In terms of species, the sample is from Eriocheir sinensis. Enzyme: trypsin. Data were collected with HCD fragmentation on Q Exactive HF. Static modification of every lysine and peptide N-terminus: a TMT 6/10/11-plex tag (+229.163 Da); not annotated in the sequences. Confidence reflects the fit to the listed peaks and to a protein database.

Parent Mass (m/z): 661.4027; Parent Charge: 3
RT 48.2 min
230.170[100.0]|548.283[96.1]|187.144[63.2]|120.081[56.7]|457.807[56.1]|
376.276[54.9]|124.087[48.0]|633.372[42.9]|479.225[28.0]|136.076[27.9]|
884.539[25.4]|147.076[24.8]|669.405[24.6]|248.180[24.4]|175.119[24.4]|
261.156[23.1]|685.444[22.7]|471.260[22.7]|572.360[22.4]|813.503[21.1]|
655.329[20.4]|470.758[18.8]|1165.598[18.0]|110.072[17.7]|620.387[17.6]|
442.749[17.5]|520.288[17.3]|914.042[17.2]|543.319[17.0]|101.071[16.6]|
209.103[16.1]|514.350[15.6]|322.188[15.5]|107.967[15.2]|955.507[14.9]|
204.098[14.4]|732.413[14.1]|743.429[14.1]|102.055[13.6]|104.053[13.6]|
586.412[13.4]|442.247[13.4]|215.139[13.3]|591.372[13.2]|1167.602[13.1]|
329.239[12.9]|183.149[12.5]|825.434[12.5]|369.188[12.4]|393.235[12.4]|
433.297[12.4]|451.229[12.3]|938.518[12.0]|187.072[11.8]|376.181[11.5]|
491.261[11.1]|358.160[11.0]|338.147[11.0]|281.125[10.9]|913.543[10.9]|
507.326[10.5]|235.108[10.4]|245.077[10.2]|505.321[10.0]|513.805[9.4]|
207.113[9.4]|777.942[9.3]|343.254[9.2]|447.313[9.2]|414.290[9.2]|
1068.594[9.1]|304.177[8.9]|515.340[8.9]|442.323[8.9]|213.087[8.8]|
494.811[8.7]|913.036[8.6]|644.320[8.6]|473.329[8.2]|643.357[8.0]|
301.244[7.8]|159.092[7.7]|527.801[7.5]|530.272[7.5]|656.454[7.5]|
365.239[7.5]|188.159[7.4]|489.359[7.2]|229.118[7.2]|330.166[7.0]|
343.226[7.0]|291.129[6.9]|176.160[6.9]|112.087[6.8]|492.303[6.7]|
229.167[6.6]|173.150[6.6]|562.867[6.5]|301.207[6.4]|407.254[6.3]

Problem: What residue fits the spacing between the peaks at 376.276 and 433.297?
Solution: The spacing of 57.021 matches glycine (G), whose residue mass is 57.021.

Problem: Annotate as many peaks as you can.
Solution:
intact tag 230.170
imm. F 120.081
b4(2+) 457.807
y1 376.276
imm. Y 136.076
y8-18 1165.598
b7(2+) 620.387
b5(2+) 514.350
y6 955.507
y4 743.429
b1 329.239
y2 433.297
y7 1068.594
b2 442.323
a1 301.244

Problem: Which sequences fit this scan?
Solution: VIKDLPN(deam)FYGK [98%]

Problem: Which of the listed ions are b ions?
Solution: b1, b2, b4, b5 and b7.

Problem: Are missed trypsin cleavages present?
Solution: Missed cleavages: 1; C-terminal to K3.